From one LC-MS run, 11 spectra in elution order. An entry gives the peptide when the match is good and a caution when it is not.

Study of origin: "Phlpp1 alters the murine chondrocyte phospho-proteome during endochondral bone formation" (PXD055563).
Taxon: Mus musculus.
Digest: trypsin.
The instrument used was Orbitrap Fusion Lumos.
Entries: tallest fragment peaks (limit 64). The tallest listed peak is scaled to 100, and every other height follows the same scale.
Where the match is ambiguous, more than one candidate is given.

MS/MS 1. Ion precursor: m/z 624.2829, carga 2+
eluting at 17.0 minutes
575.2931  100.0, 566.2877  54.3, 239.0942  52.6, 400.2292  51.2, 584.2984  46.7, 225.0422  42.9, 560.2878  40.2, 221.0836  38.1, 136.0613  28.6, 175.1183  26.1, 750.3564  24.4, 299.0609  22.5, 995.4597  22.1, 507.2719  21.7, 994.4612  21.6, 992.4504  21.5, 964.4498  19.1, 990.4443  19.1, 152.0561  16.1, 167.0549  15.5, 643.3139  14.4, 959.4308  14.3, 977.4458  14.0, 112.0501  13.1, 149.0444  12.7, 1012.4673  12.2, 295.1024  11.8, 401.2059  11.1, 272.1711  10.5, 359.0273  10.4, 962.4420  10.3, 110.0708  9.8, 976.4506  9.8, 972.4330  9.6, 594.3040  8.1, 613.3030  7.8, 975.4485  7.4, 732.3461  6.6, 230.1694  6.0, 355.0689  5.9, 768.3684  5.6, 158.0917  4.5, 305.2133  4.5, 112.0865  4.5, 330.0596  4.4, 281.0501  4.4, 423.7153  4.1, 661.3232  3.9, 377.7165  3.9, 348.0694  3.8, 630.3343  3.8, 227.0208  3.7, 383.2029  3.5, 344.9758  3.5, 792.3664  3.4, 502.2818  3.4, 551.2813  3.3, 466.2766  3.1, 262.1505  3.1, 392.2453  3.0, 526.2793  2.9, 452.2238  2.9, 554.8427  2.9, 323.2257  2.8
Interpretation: (+304.21)-SDSPS(+79.97)SQR (0.65) or (+304.21)-SDSPSS(+79.97)QR (0.25)
Peak identities for the first candidate:
- 575.2931: precursor-98(2+)
- 175.1183: y(1)
- 507.2719: b(2)
- 643.3139: y(6)-98
- 594.3040: b(3)
- 158.0917: y(1)-17
- 305.2133: tag ion
- 112.0865: imm. R-17
- 392.2453: b(1)

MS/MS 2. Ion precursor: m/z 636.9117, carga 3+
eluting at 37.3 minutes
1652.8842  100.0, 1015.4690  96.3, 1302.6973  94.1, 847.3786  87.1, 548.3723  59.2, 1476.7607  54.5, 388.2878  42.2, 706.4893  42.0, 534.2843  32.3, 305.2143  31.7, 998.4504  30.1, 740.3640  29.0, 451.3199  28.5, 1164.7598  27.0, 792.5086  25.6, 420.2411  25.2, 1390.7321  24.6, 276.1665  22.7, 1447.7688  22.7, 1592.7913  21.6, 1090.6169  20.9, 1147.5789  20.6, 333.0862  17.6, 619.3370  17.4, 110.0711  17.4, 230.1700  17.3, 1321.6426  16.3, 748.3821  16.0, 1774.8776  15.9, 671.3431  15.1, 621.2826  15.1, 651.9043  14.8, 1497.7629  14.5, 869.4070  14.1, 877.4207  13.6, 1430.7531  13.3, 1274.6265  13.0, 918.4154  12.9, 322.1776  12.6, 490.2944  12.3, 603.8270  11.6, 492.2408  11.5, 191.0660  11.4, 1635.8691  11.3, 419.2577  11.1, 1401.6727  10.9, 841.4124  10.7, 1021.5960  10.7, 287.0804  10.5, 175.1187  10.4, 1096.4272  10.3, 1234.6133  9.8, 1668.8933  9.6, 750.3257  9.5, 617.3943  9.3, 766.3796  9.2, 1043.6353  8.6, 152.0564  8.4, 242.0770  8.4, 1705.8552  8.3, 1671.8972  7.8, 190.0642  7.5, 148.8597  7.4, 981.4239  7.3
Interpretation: (+304.21)-NAEEES(+79.97)ESEAEEGD (0.65) or (+304.21)-NAEEESES(+79.97)EAEEGD (0.25)
Source protein: eIF5-mimic protein 2 (Bzw1, Q9CQC6)
Peak identities for the first candidate:
- 305.2143: tag ion
- 619.3370: b(3)
- 748.3821: b(4)
- 877.4207: b(5)
- 490.2944: b(2)
- 191.0660: y(2)
- 419.2577: b(1)

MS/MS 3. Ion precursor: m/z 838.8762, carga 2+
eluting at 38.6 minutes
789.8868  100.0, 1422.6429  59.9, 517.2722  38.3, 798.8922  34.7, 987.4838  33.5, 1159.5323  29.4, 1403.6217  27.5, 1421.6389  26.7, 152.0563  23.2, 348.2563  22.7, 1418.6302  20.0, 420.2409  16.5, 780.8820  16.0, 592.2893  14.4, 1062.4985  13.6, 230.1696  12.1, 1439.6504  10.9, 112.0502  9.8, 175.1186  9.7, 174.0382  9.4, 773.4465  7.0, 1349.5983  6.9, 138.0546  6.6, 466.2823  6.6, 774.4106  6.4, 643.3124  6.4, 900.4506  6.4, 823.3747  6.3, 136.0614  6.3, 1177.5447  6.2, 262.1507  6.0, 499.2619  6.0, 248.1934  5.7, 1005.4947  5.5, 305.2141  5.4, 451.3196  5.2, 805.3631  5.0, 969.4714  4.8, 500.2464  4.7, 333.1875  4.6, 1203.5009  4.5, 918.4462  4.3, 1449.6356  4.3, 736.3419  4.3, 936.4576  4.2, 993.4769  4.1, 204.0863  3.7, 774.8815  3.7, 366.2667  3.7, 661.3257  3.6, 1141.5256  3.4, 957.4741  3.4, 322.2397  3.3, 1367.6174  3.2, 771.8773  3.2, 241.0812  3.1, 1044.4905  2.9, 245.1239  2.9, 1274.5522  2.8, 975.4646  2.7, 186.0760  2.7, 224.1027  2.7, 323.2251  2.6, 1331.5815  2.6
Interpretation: (+304.21)-DGDSGSLGS(+79.97)PSASR (0.98)
Formula: C57[13C]7H107N18[15N]2O30P; Theoretical neutral mass: 1675.7375 Da; Precursor error: +0.2 ppm; Explained intensity: 41%; Bonds covered: 10 of 13; Source protein: Sphingomyelin phosphodiesterase 3 (Smpd3, Q9JJY3)
Peak identities:
- 789.8868: precursor-98(2+)
- 517.2722: y(5)
- 987.4838: y(11)-98
- 420.2409: b(1)
- 592.2893: b(3)
- 1062.4985: b(9)-98
- 175.1186: y(1)
- 643.3124: y(7)-98
- 900.4506: y(10)-98
- 823.3747: b(6)
- 262.1507: y(2)
- 499.2619: y(5)-18
- 305.2141: tag ion
- 805.3631: b(6)-18
- 500.2464: y(5)-17
- 333.1875: y(3)
- 918.4462: b(7)-18
- 736.3419: b(5)
- 936.4576: b(7)
- 993.4769: b(8)
- 245.1239: y(2)-17
- 975.4646: b(8)-18

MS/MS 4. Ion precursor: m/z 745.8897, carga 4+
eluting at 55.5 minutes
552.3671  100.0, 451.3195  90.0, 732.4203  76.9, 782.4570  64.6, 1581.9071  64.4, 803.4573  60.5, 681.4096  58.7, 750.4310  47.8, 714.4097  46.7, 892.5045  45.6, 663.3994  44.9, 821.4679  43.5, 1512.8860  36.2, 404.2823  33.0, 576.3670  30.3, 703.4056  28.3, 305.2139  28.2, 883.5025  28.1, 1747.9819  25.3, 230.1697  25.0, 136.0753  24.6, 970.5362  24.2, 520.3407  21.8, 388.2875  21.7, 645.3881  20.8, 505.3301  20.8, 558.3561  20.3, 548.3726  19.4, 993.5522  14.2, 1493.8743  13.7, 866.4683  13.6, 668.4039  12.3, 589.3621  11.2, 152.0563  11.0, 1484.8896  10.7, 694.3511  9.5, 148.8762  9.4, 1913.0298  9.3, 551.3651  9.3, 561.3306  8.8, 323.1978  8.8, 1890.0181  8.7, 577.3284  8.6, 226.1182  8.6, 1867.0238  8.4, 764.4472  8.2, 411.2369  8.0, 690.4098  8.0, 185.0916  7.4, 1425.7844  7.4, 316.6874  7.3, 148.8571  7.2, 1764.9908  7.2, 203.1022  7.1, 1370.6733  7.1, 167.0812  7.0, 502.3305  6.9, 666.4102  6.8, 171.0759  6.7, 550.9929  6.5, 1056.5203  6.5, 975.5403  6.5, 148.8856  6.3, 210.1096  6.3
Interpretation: (+304.21)-VTASSAATSK(+304.21)S(+79.97)PSM(+15.99)STTETK(+304.21) (0.60) or (+304.21)-VTASSAATSK(+304.21)SPS(+79.97)M(+15.99)STTETK(+304.21) (0.35)
Source protein: Calpastatin (Cast, P51125)
Peak identities for the first candidate:
- 552.3671: y(2)
- 451.3195: y(1)
- 732.4203: b(5)-18
- 782.4570: y(4)
- 1581.9071: b(11)-98
- 803.4573: b(6)-18
- 681.4096: y(3)
- 750.4310: b(5)
- 892.5045: b(7)
- 663.3994: b(4)
- 821.4679: b(6)
- 1512.8860: b(10)
- 404.2823: b(1)
- 576.3670: b(3)
- 305.2139: tag ion
- 883.5025: y(5)
- 970.5362: y(6)
- 520.3407: int(SK(+304.21))
- 645.3881: b(4)-18
- 505.3301: b(2)
- 558.3561: b(3)-18
- 548.3726: a(3)
- 993.5522: b(8)
- 1484.8896: a(10)
- 1913.0298: b(14)-98
- 1890.0181: y(12)-98
- 764.4472: y(4)-18
- 185.0916: int(PS)
- 203.1022: int(TT)
- 1370.6733: y(10)-98
- 167.0812: int(PS-18)
- 502.3305: int(SK(+304.21)-18)
- 975.5403: b(8)-18

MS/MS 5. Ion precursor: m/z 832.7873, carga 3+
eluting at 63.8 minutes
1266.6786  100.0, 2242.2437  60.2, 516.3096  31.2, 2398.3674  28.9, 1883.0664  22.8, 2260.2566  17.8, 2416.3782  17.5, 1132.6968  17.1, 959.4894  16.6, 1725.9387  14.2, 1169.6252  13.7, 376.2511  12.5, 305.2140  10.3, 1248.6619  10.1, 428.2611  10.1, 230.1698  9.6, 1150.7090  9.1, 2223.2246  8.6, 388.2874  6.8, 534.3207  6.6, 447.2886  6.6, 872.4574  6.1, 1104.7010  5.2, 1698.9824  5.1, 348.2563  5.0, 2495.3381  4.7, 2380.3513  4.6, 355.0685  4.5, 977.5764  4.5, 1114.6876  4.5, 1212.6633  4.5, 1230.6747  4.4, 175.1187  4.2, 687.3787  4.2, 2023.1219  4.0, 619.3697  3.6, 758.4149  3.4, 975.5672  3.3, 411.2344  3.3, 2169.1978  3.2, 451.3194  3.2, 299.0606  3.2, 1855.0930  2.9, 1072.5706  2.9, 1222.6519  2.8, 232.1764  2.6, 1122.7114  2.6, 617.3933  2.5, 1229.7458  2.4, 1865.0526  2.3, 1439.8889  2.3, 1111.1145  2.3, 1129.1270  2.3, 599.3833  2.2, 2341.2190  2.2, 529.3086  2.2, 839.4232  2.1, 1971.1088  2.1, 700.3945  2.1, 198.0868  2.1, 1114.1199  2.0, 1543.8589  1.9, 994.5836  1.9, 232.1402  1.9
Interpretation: (+304.21)-AAS(+79.97)PSK(+304.21)PPISNASATPVGR (0.85) or (+304.21)-AASPS(+79.97)K(+304.21)PPISNASATPVGR (0.15)
Formula: C93[13C]14H181N26[15N]4O35P; Theoretical neutral mass: 2495.3394 Da; Precursor error: +0.3 ppm; Explained intensity: 56%; Bonds covered: 15 of 18; Source protein: Anillin (Anln, Q8K298)
Peak identities for the first candidate:
- 1266.6786: y(13)
- 516.3096: b(3)-98
- 1883.0664: y(16)
- 1132.6968: b(6)-98
- 959.4894: y(10)
- 1169.6252: y(12)
- 376.2511: b(1)
- 305.2140: tag ion
- 1248.6619: y(13)-18
- 428.2611: y(4)
- 447.2886: b(2)
- 872.4574: y(9)
- 1698.9824: y(14)
- 348.2563: a(1)
- 1212.6633: b(6)-18
- 1230.6747: b(6)
- 175.1187: y(1)
- 687.3787: y(7)
- 2023.1219: y(18)-98
- 758.4149: y(8)
- 411.2344: y(4)-17
- 1072.5706: y(11)
- 617.3933: int(PSK(+304.21))
- 1229.7458: b(7)-98
- 1865.0526: y(16)-18
- 1439.8889: b(9)-98
- 599.3833: int(PSK(+304.21)-18)
- 529.3086: y(5)
- 1971.1088: b(15)-98
- 700.3945: b(5)-98
- 232.1402: y(2)

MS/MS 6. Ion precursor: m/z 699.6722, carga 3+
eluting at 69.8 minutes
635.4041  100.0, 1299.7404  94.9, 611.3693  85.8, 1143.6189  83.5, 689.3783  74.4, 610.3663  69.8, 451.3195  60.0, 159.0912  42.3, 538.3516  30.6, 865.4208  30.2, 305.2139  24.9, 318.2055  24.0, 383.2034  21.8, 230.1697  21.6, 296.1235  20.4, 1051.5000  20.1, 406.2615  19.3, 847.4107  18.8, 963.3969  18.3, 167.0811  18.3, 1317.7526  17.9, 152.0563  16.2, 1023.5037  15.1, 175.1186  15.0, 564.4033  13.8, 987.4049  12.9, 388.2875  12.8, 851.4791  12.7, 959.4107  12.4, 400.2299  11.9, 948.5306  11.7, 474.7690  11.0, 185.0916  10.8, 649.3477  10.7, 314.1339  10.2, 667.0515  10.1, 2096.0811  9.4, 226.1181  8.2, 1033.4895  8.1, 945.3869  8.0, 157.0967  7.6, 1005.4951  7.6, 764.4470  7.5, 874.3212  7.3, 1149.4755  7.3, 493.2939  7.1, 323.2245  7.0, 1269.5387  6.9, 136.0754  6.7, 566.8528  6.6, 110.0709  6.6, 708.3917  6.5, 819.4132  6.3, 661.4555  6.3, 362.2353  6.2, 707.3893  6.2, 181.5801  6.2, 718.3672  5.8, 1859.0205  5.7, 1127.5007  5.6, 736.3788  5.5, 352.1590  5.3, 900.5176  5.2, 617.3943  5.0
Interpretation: (+304.21)-TSS(+79.97)SSEWPSEPSK(+304.21) (0.60) or (+304.21)-TSSS(+79.97)SEWPSEPSK(+304.21) (0.30)
Source protein: Rho guanine nucleotide exchange factor TIAM2 (Tiam2, Q6ZPF3)
Peak identities for the first candidate:
- 635.4041: y(3)
- 451.3195: y(1)
- 159.0912: imm. W
- 538.3516: y(2)
- 865.4208: b(6)-98
- 305.2139: tag ion
- 318.2055: y(3)(2+)
- 296.1235: int(PSE-18)
- 1051.5000: b(7)-98
- 406.2615: b(1)
- 963.3969: b(6)
- 851.4791: y(5)
- 948.5306: y(6)
- 474.7690: y(6)(2+)
- 649.3477: b(4)-98
- 314.1339: int(PSE)
- 945.3869: b(6)-18
- 764.4470: y(4)
- 1149.4755: b(7)
- 493.2939: b(2)
- 736.3788: b(5)-98
- 617.3943: y(3)-18

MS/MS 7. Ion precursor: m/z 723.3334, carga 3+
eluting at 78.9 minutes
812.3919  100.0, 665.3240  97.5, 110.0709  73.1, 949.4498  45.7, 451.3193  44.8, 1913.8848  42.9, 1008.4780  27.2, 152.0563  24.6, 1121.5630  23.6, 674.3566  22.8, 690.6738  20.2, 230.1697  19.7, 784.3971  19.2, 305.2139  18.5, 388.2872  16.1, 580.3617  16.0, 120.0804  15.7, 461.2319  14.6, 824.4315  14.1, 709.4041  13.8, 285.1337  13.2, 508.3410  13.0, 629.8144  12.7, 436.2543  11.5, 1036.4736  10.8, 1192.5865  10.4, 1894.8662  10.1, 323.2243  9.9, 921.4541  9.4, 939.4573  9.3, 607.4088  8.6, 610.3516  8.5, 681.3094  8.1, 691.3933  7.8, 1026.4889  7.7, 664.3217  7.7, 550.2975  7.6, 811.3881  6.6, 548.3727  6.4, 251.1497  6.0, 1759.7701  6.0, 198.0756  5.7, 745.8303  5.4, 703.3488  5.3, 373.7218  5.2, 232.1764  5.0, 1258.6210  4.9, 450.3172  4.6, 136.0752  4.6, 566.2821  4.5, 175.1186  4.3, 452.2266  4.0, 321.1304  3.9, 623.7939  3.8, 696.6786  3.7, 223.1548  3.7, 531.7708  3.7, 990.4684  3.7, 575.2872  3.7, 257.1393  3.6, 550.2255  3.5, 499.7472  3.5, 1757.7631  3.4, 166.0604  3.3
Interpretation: (+304.21)-MNDFHIS(+79.97)DDEEK(+304.21) (0.99)
Formula: C77[13C]14H141N18[15N]4O34PS; Theoretical neutral mass: 2166.9790 Da; Precursor error: -0.3 ppm; Explained intensity: 69%; Bonds covered: 11 of 11; Source protein: Microtubule-associated protein 9 (Map9, Q3TRR0)
Peak identities:
- 812.3919: b(4)
- 665.3240: b(3)
- 110.0709: imm. H
- 949.4498: b(5)
- 451.3193: y(1)
- 1008.4780: y(6)-98
- 1121.5630: y(7)-98
- 690.6738: precursor-98(3+)
- 784.3971: a(4)
- 305.2139: tag ion
- 580.3617: y(2)
- 120.0804: imm. F
- 461.2319: y(5)-18(2+)
- 824.4315: y(4)
- 709.4041: y(3)
- 285.1337: int(FH)
- 629.8144: y(8)-98(2+)
- 436.2543: b(1)
- 921.4541: y(5)-18
- 939.4573: y(5)
- 681.3094: b(9)-98(2+)
- 691.3933: y(3)-18
- 550.2975: b(2)
- 251.1497: int(HI)
- 745.8303: b(10)-98(2+)
- 703.3488: y(9)-98(2+)
- 1258.6210: y(8)-98
- 566.2821: b(7)-98(2+)
- 623.7939: b(8)-98(2+)
- 223.1548: int(HI-28)
- 531.7708: b(6)(2+)
- 257.1393: int(FH-28)

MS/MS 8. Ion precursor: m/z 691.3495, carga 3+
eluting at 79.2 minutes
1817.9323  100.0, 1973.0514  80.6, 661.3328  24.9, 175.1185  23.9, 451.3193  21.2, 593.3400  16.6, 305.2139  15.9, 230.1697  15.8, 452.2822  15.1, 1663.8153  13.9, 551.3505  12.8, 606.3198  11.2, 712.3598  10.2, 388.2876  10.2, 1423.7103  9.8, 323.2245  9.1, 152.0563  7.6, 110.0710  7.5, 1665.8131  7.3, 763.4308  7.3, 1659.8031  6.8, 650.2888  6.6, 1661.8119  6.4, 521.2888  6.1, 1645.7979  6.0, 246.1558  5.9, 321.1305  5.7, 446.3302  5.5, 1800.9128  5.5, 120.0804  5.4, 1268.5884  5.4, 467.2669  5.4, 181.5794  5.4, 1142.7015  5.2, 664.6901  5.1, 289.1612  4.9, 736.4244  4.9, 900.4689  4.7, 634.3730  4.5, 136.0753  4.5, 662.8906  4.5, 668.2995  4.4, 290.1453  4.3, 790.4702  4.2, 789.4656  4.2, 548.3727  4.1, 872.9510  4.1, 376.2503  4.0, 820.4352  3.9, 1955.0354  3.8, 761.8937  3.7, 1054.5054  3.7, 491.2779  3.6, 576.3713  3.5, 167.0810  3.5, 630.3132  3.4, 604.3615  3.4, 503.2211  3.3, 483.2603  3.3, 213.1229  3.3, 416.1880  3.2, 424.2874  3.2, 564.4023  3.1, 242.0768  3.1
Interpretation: (+304.21)-FVPDK(+304.21)EFSGS(+79.97)DR (0.80) or (+304.21)-FVPDK(+304.21)EFS(+79.97)GSDR (0.20)
Source protein: SNW domain-containing protein 1 (Snw1, Q9CSN1)
Peak identities for the first candidate:
- 175.1185: y(1)
- 305.2139: tag ion
- 452.2822: b(1)
- 551.3505: b(2)
- 606.3198: y(8)-98(2+)
- 712.3598: y(10)-98(2+)
- 1423.7103: y(10)-98
- 763.4308: b(4)
- 650.2888: y(6)-98
- 120.0804: imm. F
- 736.4244: b(7)(2+)
- 900.4689: b(11)-98(2+)
- 662.8906: b(6)(2+)
- 290.1453: y(2)
- 761.8937: y(11)-98(2+)
- 503.2211: y(5)-98
- 416.1880: y(4)-98
- 424.2874: a(1)

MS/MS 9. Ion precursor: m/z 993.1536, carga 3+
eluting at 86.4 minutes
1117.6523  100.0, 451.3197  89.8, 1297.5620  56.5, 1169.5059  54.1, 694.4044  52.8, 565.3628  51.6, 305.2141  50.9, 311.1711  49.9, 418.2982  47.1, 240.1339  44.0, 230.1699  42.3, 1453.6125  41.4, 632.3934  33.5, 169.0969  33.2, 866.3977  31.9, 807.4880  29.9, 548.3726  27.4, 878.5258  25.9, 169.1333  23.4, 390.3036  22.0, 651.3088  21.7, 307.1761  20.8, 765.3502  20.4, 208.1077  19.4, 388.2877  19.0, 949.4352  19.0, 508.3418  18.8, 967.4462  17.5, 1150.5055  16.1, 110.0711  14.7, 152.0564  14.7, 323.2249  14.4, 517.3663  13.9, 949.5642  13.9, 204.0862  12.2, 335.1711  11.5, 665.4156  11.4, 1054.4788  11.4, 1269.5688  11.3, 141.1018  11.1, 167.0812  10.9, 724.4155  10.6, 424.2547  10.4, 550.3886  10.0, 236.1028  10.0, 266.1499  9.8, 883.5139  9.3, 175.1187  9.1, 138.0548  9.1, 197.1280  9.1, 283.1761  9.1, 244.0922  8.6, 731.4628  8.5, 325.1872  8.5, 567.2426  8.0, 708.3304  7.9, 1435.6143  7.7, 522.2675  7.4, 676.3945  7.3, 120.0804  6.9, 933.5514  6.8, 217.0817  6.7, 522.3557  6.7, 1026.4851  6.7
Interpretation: (+304.21)-GC(+57.02)EGGTTSDQSS(+79.97)PVLPAAAIENK(+304.21) (0.90) or (+304.21)-GC(+57.02)EGGTTSDQS(+79.97)SPVLPAAAIENK(+304.21) (0.10)
Formula: C109[13C]14H204N29[15N]4O47PS; Theoretical neutral mass: 2976.4397 Da; Precursor error: -0.2 ppm; Explained intensity: 64%; Bonds covered: 16 of 22; Source protein: A-kinase anchor protein 13 (Akap13, E9Q394)
Peak identities for the first candidate:
- 1117.6523: y(8)
- 451.3197: y(1)
- 1297.5620: b(10)
- 1169.5059: b(9)
- 694.4044: y(3)
- 565.3628: y(2)
- 305.2141: tag ion
- 311.1711: int(PAAA)
- 240.1339: int(PAA)
- 1453.6125: b(12)-98
- 169.0969: int(PA)
- 866.3977: b(6)
- 807.4880: y(4)
- 878.5258: y(5)
- 169.1333: int(PV-28)
- 651.3088: b(3)
- 765.3502: b(5)
- 949.4352: b(7)-18
- 967.4462: b(7)
- 949.5642: y(6)
- 1054.4788: b(8)
- 1269.5688: a(10)
- 141.1018: int(PA-28)
- 424.2547: int(PAAAI)
- 197.1280: int(PV)
- 244.0922: int(DQ)
- 708.3304: b(4)
- 522.2675: b(2)
- 676.3945: y(3)-18
- 1026.4851: a(8)

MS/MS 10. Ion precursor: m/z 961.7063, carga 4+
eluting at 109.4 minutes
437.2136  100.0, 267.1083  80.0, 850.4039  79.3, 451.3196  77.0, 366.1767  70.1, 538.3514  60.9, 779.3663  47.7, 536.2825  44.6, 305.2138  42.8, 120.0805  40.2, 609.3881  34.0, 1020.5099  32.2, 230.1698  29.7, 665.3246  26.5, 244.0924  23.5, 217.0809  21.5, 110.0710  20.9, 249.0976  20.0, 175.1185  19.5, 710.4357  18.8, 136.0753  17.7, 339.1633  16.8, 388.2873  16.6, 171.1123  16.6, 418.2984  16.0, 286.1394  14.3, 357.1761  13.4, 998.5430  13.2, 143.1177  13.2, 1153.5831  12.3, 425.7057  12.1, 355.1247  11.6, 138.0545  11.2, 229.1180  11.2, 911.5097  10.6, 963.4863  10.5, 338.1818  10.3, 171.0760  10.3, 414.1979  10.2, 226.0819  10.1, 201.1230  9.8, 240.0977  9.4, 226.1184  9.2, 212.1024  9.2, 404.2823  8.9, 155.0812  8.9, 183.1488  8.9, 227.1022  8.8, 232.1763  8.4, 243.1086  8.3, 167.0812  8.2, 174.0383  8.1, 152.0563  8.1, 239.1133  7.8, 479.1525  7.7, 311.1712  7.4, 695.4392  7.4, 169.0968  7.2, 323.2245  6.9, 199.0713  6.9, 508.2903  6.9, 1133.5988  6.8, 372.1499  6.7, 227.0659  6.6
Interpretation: (+42.01)-SHVAVENALGLDQQFAGLDLNS(+79.97)SDNQSGGSTASK(+304.21) (0.45) or (+42.01)-SHVAVENALGLDQQFAGLDLNSS(+79.97)DNQSGGSTASK(+304.21) (0.40)
Source protein: ATP-dependent RNA helicase DDX3X (Ddx3x, Q62167)
Peak identities for the first candidate:
- 437.2136: b(4)
- 267.1083: b(2)
- 850.4039: b(8)
- 451.3196: y(1)
- 366.1767: b(3)
- 538.3514: y(2)
- 779.3663: b(7)
- 536.2825: b(5)
- 305.2138: tag ion
- 120.0805: imm. F
- 609.3881: y(3)
- 1020.5099: b(10)
- 665.3246: b(6)
- 244.0924: int(EN)
- 110.0710: imm. H
- 249.0976: b(2)-18
- 710.4357: y(4)
- 171.1123: int(VA)
- 286.1394: int(GLD)
- 357.1761: int(LDQ)
- 998.5430: y(8)
- 143.1177: int(VA-28)
- 425.7057: b(8)(2+)
- 229.1180: int(VE)
- 911.5097: y(7)
- 963.4863: b(9)
- 338.1818: a(3)
- 414.1979: int(AVEN)
- 226.0819: int(EN-18)
- 201.1230: int(VE-28)
- 243.1086: int(NQ)
- 239.1133: a(2)
- 508.2903: a(5)
- 1133.5988: b(11)
- 372.1499: int(DQQ)

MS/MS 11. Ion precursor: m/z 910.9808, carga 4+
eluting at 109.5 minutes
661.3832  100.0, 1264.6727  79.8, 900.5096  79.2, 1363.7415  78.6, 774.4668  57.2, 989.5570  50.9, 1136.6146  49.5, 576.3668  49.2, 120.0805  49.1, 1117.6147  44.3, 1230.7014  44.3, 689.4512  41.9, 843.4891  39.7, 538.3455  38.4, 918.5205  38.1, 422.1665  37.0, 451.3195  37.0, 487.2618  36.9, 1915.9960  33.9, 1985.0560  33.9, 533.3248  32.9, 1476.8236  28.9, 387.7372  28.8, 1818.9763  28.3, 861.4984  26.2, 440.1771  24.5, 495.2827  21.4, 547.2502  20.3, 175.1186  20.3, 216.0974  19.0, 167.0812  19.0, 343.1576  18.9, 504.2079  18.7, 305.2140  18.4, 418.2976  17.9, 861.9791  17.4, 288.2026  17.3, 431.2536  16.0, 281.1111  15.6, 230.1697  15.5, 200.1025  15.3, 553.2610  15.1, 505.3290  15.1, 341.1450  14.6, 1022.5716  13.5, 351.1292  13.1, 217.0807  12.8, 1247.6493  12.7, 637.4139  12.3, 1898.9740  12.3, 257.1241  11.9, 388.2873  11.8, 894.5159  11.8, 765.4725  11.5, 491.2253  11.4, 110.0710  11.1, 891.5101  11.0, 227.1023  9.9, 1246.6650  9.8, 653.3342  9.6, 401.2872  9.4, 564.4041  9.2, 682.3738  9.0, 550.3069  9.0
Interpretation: (+304.21)-LDQLSGAQLAGSLPS(+79.97)PSSAIVQNQEQVHLLR (0.85) or (+304.21)-LDQLSGAQLAGS(+79.97)LPSPSSAIVQNQEQVHLLR (0.10)
Formula: C148[13C]7H260N43[15N]2O53P; Theoretical neutral mass: 3639.8946 Da; Precursor error: -0.1 ppm; Explained intensity: 64%; Bonds covered: 22 of 30; Source protein: Zinc fingers and homeoboxes protein 2 (Zhx2, Q8C0C0)
Peak identities for the first candidate:
- 661.3832: b(3)
- 1264.6727: y(10)
- 900.5096: b(6)-18
- 1363.7415: y(11)
- 774.4668: b(4)
- 989.5570: b(7)
- 1136.6146: y(9)
- 1117.6147: b(8)
- 1230.7014: b(9)
- 843.4891: b(5)-18
- 538.3455: y(4)
- 918.5205: b(6)
- 1985.0560: y(18)-98
- 533.3248: b(2)
- 1476.8236: y(12)
- 1818.9763: y(16)
- 861.4984: b(5)
- 175.1186: y(1)
- 216.0974: int(SGA)
- 343.1576: int(PSSA)
- 305.2140: tag ion
- 418.2976: b(1)
- 288.2026: y(2)
- 200.1025: int(AQ)
- 505.3290: a(2)
- 1022.5716: y(8)
- 1247.6493: y(10)-17
- 637.4139: y(5)
- 257.1241: int(GAQ)
- 894.5159: y(7)
- 765.4725: y(6)
- 110.0710: imm. H
- 1246.6650: y(10)-18
- 401.2872: y(3)
- 682.3738: y(11)(2+)